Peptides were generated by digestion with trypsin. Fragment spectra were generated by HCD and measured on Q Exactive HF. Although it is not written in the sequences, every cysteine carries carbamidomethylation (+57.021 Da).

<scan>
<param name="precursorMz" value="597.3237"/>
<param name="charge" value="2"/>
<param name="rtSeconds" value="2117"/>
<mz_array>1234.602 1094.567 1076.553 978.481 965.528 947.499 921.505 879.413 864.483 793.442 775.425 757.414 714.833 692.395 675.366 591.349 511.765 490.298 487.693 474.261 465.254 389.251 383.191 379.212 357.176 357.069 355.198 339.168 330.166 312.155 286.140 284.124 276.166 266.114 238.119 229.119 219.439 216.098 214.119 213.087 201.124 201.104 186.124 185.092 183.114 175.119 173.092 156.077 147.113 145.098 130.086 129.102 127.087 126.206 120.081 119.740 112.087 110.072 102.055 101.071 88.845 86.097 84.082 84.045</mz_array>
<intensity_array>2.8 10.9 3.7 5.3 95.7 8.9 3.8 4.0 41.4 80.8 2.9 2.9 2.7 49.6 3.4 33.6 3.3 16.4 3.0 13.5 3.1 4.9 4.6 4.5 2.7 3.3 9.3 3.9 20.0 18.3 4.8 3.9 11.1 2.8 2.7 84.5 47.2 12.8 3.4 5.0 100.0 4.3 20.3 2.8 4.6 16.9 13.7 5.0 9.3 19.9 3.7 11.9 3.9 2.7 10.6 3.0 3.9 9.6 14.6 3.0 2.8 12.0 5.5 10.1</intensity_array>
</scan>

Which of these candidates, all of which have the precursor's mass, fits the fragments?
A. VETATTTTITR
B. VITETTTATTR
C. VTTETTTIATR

A = VETATTTTITR.

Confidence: 0.99
Peak assignments: {"84.045": "E-H2O immonium", "86.097": "L/I immonium", "102.055": "E immonium", "112.087": "R-NH3 immonium", "145.098": "internal TA-CO", "173.092": "internal TA", "175.119": "y(1)", "201.124": "a(2)", "229.119": "b(2)", "276.166": "y(2)", "312.155": "b(3)-H2O", "330.166": "b(3)", "383.191": "b(4)-H2O", "389.251": "y(3)", "474.261": "y(9)-H2O++", "490.298": "y(4)", "591.349": "y(5)", "675.366": "y(6)-NH3", "692.395": "y(6)", "775.425": "y(7)-H2O", "793.442": "y(7)", "864.483": "y(8)", "965.528": "y(9)", "1076.553": "y(10)-H2O", "1094.567": "y(10)"}